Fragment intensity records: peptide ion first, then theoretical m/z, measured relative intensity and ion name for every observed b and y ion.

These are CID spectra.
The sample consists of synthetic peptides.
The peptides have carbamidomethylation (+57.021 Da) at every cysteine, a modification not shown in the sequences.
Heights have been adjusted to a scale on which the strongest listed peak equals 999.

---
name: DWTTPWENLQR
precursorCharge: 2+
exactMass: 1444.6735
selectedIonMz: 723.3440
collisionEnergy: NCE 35
mzs: [302.114, 303.178, 330.177, 403.161, 416.262, 423.217, 471.743, 504.209, 522.267, 530.305, 601.262, 659.347, 665.831, 787.341, 845.426, 916.384, 942.479, 1030.427, 1043.527, 1143.510, 1144.575, 1271.569]
intensities: [120, 50, 10, 90, 30, 20, 80, 70, 70, 70, 50, 100, 70, 30, 60, 40, 999, 30, 200, 30, 180, 50]
ion: ["b2", "y2", "y5++", "b3", "y3", "y6++", "y7++", "b4", "y8++", "y4", "b5", "y5", "y10++", "b6", "y6", "b7", "y7", "b8", "y8", "b9", "y9", "b10"]

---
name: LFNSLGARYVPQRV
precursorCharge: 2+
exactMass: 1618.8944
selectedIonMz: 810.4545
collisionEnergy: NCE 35
mzs: [499.299, 598.367, 751.915, 761.430, 859.478, 1022.542, 1121.610, 1346.722]
intensities: [70, 10, 110, 999, 20, 10, 120, 10]
ion: ["y4", "y5", "b13++", "y6", "b8", "b9", "b10", "b12"]

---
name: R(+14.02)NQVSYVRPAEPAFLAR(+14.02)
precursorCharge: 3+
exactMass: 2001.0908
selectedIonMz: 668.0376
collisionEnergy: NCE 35
mzs: [189.135, 285.167, 344.711, 373.256, 409.232, 413.226, 431.233, 493.277, 509.283, 512.294, 520.324, 557.809, 571.327, 591.361, 593.328, 599.326, 620.862, 657.849, 688.414, 702.393, 706.376, 741.894, 745.909, 762.389, 795.444, 815.428, 817.457, 859.473, 861.458, 871.970, 888.494, 907.489, 916.494, 985.547, 1017.559]
intensities: [30, 10, 20, 30, 20, 20, 20, 60, 679, 50, 40, 20, 40, 40, 70, 70, 60, 939, 599, 40, 10, 210, 140, 160, 140, 430, 80, 180, 140, 300, 40, 999, 549, 809, 20]
ion: ["y1", "b2", "y6++", "y3", "y7++", "b3", "b7++", "y9++", "b8++", "b4", "y4", "b9++", "y10++", "y5", "b10++", "b5", "y11++", "b11++", "y6", "y12++", "b12++", "b13++", "y13++", "b6", "y14++", "b14++", "y7", "y15++", "b7", "b15++", "y8", "b16++", "y16++", "y9", "b8"]

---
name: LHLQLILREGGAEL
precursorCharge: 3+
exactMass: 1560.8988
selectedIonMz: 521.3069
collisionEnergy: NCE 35
mzs: [261.145, 359.734, 416.276, 494.327, 558.848, 587.359, 605.377, 615.870, 651.388, 715.909, 731.368, 844.452]
intensities: [10, 20, 20, 40, 10, 30, 20, 30, 100, 999, 10, 10]
ion: ["y2", "b6++", "b7++", "b8++", "b9++", "b10++", "b5", "b11++", "b12++", "b13++", "y7", "y8"]

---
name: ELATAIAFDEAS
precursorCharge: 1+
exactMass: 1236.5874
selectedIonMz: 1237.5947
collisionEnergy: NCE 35
mzs: [486.256, 599.340, 639.262, 670.377, 752.346, 817.445, 823.383, 924.431, 932.472, 995.468, 1061.515, 1132.552]
intensities: [50, 110, 60, 130, 70, 180, 30, 50, 260, 30, 509, 999]
ion: ["b5", "b6", "y6", "b7", "y7", "b8", "y8", "y9", "b9", "y10", "b10", "b11"]

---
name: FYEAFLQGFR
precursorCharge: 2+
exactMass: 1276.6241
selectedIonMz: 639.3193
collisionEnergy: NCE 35
mzs: [311.139, 322.187, 379.209, 419.732, 440.182, 484.253, 507.267, 511.219, 565.785, 620.352, 658.287, 767.420, 771.371, 838.457, 899.430, 956.451, 967.500, 1103.520, 1130.563]
intensities: [460, 120, 689, 20, 220, 70, 659, 340, 200, 819, 210, 849, 410, 759, 410, 110, 999, 130, 50]
ion: ["b2", "y2", "y3", "y7++", "b3", "y8++", "y4", "b4", "y9++", "y5", "b5", "y6", "b6", "y7", "b7", "b8", "y8", "b9", "y9"]

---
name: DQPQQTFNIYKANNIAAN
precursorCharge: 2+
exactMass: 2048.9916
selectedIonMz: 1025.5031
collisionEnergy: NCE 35
mzs: [388.219, 469.204, 502.262, 597.263, 616.305, 687.342, 698.310, 774.876, 815.437, 831.897, 845.379, 855.434, 888.439, 903.960, 923.958, 959.422, 967.990, 978.500, 1072.506, 1091.584, 1205.627, 1235.569, 1352.696, 1363.664, 1434.701, 1453.743, 1548.744, 1581.802, 1662.787, 1775.871]
intensities: [10, 10, 20, 30, 20, 30, 30, 10, 140, 70, 60, 20, 619, 999, 340, 450, 30, 170, 170, 50, 80, 120, 40, 50, 90, 40, 60, 10, 30, 30]
ion: ["y4", "b4", "y5", "b5", "y6", "y7", "b6", "b13++", "y8", "b14++", "b7", "y15++", "b15++", "y16++", "b16++", "b8", "y17++", "y9", "b9", "y10", "y11", "b10", "y12", "b11", "b12", "y13", "b13", "y14", "b14", "b15"]

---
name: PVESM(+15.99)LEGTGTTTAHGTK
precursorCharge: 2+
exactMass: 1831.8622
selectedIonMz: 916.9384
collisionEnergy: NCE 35
mzs: [305.182, 326.171, 413.203, 437.225, 442.241, 513.278, 560.238, 580.781, 614.326, 673.323, 715.373, 754.357, 764.851, 793.362, 802.365, 816.421, 818.878, 843.886, 859.387, 868.412, 873.442, 960.434, 974.490, 1017.456, 1031.512, 1118.503, 1160.554, 1219.551, 1273.638, 1391.636, 1420.674, 1507.706, 1528.695]
intensities: [102, 102, 102, 51, 179, 154, 154, 26, 154, 179, 205, 128, 51, 77, 282, 77, 128, 179, 128, 77, 819, 51, 179, 51, 999, 51, 410, 77, 282, 26, 102, 128, 179]
ion: ["y3", "b3", "b4", "y9++", "y4", "y5", "b5", "y12++", "y6", "b6", "y7", "y15++", "b15++", "b16++", "b7", "y8", "y16++", "b17++", "b8", "y17++", "y9", "b9", "y10", "b10", "y11", "b11", "y12", "b12", "y13", "b14", "y14", "y15", "b15"]

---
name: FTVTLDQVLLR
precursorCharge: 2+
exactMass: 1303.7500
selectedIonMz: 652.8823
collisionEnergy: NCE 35
mzs: [249.123, 288.203, 348.192, 401.287, 428.766, 449.239, 479.290, 500.355, 528.824, 562.324, 579.348, 628.414, 677.350, 743.441, 805.409, 856.525, 904.477, 957.573, 1017.562, 1056.641, 1130.646, 1157.689]
intensities: [100, 470, 20, 310, 30, 100, 20, 170, 330, 110, 30, 200, 70, 999, 40, 460, 80, 779, 150, 350, 50, 10]
ion: ["b2", "y2", "b3", "y3", "y7++", "b4", "y8++", "y4", "y9++", "b5", "y10++", "y5", "b6", "y6", "b7", "y7", "b8", "y8", "b9", "y9", "b10", "y10"]

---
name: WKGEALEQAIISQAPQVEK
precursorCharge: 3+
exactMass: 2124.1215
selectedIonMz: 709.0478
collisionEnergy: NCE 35
mzs: [251.126, 276.155, 315.182, 336.190, 372.203, 375.224, 400.219, 407.708, 443.735, 471.738, 500.277, 501.246, 503.282, 507.256, 556.819, 563.798, 572.283, 592.338, 600.335, 620.340, 656.367, 663.856, 671.372, 685.367, 720.888, 727.886, 763.404, 799.431, 811.930, 812.949, 814.409, 875.960, 877.470, 886.463, 905.981, 925.494, 942.468, 990.015, 999.547, 1013.505, 1112.631, 1126.589, 1183.668, 1239.673]
intensities: [10, 70, 60, 10, 10, 40, 30, 10, 60, 30, 160, 50, 30, 90, 50, 310, 30, 40, 999, 360, 60, 150, 659, 100, 20, 270, 799, 260, 30, 60, 60, 50, 50, 589, 40, 400, 110, 300, 340, 70, 60, 140, 20, 40]
ion: ["b4++", "y2", "b2", "y6++", "b3", "y3", "y7++", "b7++", "y8++", "b8++", "y9++", "b4", "y4", "b9++", "y10++", "b10++", "b5", "y11++", "y5", "b11++", "y12++", "b12++", "y6", "b6", "y13++", "b13++", "b14++", "y7", "b15++", "y15++", "b7", "b16++", "y16++", "y8", "y17++", "b17++", "b8", "b18++", "y9", "b9", "y10", "b10", "y11", "b11"]